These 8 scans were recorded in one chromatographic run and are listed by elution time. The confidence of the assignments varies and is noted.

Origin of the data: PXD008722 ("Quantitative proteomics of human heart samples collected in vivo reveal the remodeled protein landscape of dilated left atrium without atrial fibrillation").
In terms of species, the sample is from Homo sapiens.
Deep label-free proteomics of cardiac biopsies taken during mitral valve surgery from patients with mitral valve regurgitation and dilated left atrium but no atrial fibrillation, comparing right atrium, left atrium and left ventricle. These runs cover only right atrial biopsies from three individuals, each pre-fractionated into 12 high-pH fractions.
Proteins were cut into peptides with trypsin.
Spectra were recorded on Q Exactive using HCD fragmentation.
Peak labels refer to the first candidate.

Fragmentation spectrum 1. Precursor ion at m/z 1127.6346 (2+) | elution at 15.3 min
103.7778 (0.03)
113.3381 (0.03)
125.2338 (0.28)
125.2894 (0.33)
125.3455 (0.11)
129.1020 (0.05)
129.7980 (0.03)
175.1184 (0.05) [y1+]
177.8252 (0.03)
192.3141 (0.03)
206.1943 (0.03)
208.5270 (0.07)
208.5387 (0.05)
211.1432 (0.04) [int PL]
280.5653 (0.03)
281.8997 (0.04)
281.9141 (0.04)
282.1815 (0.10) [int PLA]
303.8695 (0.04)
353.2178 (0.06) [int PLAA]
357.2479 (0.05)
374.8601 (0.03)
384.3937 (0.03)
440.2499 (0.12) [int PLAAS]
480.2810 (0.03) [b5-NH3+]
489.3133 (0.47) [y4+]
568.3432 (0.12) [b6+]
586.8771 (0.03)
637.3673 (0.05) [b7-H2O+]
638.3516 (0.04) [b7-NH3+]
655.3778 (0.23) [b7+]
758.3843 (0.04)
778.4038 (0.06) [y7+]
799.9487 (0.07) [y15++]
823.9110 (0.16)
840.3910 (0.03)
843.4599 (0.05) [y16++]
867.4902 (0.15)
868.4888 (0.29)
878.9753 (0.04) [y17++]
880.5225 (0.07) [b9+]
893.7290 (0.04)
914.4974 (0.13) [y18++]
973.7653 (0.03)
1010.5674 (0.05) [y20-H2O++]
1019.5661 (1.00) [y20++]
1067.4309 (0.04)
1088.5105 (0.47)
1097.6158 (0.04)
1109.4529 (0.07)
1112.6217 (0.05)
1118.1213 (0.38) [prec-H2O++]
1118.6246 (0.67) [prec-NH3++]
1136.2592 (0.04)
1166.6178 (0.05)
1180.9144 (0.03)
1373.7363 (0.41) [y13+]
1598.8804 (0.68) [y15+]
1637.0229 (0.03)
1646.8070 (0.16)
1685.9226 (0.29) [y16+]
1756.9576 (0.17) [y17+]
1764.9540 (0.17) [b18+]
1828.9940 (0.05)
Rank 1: SKPLAASPKPAGLKESSDKVSR with an M+1 precursor
How sure: 90%
Mods: none
Protein match: Microtubule-associated protein 1B (MAP1B, P46821)
Organism: Homo sapiens
Order not shown by the fragments: S1-K2, P3-L4, P8-K9, P10-E15, S16-D18, K19-S21

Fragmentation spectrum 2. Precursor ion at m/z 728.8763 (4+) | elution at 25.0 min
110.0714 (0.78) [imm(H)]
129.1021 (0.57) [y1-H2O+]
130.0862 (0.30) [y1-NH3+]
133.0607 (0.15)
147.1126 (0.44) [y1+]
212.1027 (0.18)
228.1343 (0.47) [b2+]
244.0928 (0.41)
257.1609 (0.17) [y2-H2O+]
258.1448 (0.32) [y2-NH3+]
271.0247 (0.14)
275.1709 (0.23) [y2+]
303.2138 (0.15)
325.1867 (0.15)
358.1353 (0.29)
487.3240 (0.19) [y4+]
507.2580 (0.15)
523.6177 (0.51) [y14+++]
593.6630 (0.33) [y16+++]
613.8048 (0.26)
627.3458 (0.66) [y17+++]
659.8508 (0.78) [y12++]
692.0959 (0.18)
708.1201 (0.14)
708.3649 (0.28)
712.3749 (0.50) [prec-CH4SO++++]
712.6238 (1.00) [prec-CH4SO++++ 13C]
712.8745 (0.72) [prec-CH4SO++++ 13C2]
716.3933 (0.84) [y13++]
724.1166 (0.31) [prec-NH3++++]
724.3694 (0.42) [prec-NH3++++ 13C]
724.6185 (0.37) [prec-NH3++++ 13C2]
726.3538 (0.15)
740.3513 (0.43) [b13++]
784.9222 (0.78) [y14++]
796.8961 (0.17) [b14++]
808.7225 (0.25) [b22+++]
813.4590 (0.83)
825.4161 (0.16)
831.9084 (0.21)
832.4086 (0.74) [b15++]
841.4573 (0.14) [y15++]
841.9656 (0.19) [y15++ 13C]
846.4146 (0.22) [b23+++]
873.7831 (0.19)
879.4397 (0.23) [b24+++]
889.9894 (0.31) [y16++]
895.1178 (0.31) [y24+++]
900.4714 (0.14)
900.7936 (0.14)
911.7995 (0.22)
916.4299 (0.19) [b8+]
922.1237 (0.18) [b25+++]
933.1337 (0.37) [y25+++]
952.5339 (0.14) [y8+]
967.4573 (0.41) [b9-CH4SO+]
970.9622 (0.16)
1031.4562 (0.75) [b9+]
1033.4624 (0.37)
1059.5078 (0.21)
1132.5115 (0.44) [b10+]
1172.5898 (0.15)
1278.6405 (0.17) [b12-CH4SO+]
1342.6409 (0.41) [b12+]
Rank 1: INVM(+15.99)NRGDDTPLHLAASHGHRDIVQK with an M+2 precursor
How sure: 99%
Mods: oxidation on M4
Protein match: Scaffold protein ILK (ILK, Q13418)
Organism: Homo sapiens
Order not shown by the fragments: V3-D8, A16-H18, G19-D22

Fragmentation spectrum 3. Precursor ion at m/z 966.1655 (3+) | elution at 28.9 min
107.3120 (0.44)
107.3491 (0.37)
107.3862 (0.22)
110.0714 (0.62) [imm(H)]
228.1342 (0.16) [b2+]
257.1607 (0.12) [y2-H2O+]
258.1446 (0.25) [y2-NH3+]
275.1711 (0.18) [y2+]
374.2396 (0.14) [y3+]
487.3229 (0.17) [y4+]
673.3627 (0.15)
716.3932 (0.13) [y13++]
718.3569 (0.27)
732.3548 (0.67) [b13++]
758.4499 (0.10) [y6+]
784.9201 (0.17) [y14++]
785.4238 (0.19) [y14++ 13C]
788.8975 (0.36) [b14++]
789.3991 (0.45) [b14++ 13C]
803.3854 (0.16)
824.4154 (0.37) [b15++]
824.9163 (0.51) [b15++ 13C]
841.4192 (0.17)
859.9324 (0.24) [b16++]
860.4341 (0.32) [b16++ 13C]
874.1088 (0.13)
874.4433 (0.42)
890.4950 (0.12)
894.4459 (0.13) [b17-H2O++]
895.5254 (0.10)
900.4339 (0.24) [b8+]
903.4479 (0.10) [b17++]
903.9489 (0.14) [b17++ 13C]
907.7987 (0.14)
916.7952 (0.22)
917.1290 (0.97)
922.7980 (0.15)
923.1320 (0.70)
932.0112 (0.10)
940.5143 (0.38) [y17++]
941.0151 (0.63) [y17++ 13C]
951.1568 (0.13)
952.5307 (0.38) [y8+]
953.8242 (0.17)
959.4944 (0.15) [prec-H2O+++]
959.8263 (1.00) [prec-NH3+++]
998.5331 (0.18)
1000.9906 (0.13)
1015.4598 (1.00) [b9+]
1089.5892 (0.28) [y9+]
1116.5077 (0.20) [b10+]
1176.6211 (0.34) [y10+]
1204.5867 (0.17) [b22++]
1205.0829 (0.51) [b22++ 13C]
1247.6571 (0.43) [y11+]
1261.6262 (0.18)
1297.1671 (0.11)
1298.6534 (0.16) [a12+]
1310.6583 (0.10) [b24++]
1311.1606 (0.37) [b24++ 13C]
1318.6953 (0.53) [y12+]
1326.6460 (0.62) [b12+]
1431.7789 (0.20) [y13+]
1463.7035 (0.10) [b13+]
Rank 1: INVMNRGDDTPLHLAASHGHRDIVQK with an M+2 precursor
How sure: 99%
Mods: none
Protein match: Scaffold protein ILK (ILK, Q13418)
Organism: Homo sapiens
Order not shown by the fragments: I1-N2, V3-D8, P11-L12, G19-H20, R21-D22, Q25-K26

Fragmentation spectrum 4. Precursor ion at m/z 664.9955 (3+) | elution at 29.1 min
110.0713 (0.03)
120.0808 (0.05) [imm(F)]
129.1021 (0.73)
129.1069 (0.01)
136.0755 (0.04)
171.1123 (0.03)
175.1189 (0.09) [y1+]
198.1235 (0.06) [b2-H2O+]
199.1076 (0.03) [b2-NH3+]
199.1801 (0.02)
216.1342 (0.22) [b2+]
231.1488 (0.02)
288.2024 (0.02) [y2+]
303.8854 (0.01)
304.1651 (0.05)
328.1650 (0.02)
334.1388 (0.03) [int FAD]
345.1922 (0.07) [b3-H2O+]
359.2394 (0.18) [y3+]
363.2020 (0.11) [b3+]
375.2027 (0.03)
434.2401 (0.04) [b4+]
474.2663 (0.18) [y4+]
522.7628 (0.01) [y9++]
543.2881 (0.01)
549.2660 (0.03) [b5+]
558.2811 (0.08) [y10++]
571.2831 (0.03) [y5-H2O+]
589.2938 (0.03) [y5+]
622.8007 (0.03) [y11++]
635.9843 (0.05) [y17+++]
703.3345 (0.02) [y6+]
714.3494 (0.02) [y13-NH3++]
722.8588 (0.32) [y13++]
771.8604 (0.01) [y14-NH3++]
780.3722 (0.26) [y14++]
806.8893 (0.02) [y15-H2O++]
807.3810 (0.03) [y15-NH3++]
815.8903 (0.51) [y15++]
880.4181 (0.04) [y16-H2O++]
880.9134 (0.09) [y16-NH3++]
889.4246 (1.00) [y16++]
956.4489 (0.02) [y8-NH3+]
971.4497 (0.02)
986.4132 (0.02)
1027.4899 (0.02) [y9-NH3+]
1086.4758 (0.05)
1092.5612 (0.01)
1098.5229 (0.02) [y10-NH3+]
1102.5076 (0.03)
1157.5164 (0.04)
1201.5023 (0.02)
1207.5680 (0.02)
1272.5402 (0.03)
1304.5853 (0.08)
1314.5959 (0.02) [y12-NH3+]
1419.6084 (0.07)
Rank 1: SKFADLSEAANRNN(+0.98)DALR
How sure: 90%
Next best: SKFADLSEAANRN(+0.98)NDALR 5%
The peaks do not settle the modification site.
Mods: deamidation on N14
Protein match: Vimentin (VIM, P08670)
Organism: Homo sapiens
Order not shown by the fragments: L6-S7, A10-R12

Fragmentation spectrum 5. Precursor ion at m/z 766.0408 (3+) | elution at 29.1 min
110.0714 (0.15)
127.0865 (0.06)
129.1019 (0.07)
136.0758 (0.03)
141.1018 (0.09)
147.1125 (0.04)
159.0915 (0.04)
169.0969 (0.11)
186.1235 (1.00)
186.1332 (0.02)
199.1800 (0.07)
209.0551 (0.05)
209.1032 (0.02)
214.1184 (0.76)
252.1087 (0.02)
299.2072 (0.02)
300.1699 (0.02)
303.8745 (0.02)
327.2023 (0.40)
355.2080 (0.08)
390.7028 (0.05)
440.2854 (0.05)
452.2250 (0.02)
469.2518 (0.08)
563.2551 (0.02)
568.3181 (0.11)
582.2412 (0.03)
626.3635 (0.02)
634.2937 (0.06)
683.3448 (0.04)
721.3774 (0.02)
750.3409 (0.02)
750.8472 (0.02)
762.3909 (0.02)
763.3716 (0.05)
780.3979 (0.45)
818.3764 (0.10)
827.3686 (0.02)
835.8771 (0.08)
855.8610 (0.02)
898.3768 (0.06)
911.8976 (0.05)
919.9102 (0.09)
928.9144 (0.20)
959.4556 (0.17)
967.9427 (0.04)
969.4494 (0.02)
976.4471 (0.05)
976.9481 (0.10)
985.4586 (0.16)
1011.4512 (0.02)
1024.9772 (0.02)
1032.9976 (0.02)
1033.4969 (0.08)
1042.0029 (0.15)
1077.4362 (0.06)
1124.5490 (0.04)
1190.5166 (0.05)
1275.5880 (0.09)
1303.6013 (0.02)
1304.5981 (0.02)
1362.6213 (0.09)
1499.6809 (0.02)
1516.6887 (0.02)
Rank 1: not identified

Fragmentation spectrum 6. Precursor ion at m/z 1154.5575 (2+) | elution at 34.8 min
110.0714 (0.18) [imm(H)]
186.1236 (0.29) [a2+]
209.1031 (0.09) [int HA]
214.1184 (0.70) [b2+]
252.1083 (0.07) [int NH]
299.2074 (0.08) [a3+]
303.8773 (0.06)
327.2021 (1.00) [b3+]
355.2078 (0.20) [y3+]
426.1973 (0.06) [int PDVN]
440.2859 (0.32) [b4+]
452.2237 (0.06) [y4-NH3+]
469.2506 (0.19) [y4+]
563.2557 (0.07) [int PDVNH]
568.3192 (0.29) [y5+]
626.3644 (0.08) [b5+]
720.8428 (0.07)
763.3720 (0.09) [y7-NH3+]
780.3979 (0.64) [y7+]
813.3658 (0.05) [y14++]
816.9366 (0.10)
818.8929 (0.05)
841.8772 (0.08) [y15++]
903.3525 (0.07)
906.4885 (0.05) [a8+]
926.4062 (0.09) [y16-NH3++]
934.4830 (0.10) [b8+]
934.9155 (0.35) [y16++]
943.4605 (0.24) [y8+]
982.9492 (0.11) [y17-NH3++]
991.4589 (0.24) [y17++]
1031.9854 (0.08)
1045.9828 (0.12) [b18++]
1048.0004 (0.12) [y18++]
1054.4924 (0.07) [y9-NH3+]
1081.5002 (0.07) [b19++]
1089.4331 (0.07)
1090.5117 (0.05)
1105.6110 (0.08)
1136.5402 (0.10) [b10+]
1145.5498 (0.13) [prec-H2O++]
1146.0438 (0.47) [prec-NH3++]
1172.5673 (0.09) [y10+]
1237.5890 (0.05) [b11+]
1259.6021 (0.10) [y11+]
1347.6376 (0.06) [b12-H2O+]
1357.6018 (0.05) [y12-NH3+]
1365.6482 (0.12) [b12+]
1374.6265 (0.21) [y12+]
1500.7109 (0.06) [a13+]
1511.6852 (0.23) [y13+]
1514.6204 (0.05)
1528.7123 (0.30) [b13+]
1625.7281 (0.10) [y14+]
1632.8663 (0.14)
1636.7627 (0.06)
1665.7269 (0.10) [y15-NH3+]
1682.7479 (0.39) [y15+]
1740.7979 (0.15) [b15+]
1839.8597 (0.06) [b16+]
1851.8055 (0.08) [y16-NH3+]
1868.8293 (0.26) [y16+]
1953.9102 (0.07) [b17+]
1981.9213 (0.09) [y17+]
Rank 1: NVIIWGNHS(+27.99)STQYPDVNHAK
How sure: 85%
Next best: NVIIWGNHSS(+27.99)TQYPDVNHAK 5%
The peaks do not settle the modification site.
Mods: formylation on S9
Protein match: Malate dehydrogenase, cytoplasmic (MDH1, P40925)
Organism: Homo sapiens
Order not shown by the fragments: N1-V2, P14-D15

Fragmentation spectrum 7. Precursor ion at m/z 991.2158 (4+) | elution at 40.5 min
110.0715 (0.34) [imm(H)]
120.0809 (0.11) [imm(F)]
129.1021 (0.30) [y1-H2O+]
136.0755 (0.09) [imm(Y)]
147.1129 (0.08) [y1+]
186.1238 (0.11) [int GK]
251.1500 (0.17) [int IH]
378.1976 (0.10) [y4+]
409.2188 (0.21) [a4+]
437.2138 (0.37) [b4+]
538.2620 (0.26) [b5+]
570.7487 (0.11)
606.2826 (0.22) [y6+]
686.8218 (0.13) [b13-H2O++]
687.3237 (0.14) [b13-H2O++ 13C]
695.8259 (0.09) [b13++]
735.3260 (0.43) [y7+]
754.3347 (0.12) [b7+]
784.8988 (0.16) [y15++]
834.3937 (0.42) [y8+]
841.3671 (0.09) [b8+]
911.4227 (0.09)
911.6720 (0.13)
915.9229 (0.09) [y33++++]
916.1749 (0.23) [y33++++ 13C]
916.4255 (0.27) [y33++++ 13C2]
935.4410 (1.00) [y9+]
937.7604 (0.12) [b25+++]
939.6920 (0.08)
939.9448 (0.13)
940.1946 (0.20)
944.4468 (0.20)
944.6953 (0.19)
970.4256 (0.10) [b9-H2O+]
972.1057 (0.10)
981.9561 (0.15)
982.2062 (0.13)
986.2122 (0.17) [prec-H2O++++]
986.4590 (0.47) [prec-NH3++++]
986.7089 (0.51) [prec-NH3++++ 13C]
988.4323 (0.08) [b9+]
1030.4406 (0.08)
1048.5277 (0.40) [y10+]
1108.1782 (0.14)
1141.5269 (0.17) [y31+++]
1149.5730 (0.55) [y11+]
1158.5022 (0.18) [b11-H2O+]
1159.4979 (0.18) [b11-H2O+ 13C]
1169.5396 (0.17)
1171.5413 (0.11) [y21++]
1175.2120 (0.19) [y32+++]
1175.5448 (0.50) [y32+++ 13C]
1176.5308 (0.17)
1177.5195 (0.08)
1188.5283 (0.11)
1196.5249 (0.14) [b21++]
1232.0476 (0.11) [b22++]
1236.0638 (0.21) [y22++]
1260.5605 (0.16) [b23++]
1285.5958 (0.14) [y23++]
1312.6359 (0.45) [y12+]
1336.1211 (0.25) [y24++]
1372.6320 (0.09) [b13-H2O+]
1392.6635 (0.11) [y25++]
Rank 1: ADIHTTDSFSTLTVENC(+57.02)NRNDAGKYTLTVENNSGSK with an M+2 precursor
How sure: 99%
Mods: carbamidomethylation on C17
Protein match: Titin (TTN, Q8WZ42)
Organism: Homo sapiens
Order not shown by the fragments: A1-I3, T6-D7, S10-T11, N16-D21, S33-S35

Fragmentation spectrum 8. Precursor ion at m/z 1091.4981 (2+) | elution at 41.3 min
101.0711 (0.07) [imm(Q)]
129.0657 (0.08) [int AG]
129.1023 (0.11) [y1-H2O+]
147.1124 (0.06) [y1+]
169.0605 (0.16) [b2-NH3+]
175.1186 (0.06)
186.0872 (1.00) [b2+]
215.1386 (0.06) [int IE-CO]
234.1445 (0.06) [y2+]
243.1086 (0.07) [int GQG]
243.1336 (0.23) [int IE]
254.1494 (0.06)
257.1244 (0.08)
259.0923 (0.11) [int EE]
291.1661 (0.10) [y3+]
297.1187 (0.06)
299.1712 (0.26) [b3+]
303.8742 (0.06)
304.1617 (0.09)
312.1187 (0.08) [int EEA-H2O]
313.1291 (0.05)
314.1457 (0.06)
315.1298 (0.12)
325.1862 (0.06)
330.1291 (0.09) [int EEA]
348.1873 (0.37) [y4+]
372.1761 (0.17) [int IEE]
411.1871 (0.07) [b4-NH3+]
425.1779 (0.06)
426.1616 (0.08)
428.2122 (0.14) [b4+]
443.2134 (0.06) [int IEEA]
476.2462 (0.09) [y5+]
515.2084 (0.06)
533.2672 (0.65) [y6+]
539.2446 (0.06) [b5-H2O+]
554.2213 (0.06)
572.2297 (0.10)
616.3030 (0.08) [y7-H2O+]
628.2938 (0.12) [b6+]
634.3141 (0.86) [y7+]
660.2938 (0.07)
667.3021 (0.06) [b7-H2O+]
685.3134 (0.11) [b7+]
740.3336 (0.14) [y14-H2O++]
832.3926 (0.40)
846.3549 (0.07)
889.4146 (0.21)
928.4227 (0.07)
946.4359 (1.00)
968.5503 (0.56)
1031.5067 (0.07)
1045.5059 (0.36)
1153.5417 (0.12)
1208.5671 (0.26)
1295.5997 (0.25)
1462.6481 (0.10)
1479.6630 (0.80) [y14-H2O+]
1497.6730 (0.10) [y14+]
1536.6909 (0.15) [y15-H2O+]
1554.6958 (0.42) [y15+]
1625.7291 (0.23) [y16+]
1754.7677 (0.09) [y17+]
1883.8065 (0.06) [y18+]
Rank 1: GQIEEAGWS(+27.99)YVGGWTGQGGSK
How sure: 80%
Next best: anything else 20%